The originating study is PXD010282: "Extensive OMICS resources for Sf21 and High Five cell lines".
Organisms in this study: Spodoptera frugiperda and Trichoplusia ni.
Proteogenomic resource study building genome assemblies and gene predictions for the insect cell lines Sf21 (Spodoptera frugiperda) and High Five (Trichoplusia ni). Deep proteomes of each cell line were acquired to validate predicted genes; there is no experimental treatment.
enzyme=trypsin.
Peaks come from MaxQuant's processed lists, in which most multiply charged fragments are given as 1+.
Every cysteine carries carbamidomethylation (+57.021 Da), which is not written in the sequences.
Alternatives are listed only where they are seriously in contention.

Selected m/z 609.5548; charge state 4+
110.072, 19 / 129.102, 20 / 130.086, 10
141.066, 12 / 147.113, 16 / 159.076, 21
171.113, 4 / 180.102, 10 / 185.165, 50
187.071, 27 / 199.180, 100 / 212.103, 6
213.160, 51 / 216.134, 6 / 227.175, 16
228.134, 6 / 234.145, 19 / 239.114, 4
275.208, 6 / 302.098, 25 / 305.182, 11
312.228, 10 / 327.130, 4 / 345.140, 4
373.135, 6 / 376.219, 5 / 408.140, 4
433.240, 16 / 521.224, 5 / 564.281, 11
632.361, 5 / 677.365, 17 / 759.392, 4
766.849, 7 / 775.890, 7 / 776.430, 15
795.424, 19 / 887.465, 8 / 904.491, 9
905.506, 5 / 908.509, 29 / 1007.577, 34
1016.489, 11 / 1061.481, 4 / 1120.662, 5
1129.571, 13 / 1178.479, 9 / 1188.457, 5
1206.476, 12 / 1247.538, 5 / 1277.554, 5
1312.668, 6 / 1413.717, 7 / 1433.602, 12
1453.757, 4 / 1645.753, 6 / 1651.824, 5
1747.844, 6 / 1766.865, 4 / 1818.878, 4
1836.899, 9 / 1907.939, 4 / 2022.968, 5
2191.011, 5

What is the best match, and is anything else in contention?
LIGEDAANTHTGDHVQVLMGAASK (very high)

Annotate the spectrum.
  110.072 immonium H
  129.102 y1-H2O
  130.086 y1-NH3
  141.066 internal TG-H2O
  147.113 y1
  159.076 internal TG
  171.113 internal IG
  180.102 y4-NH3²⁺
  185.165 internal VL-CO
  187.071 internal GE
  199.180 a2
  213.160 internal VL
  216.134 y2-H2O
  227.175 b2
  228.134 internal VQ
  234.145 y2
  239.114 internal TH
  302.098 internal GED
  305.182 y3
  373.135 internal GEDA
  376.219 y4
  433.240 y5
  564.281 y6
  677.365 y7
  775.890 y15²⁺
  776.430 y8
  887.465 y9-NH3
  904.491 y9
  1312.668 y13
  1413.717 y14
  1651.824 y16
  1747.844 y17-H2O
  1818.878 y18-H2O
  1836.899 y18
  1907.939 y19
  2022.968 y20
  2191.011 y22-H2O

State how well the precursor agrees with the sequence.
Referenced to the computed m/z of 609.5550, the error is -0.4 ppm.

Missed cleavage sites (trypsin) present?
Zero missed sites.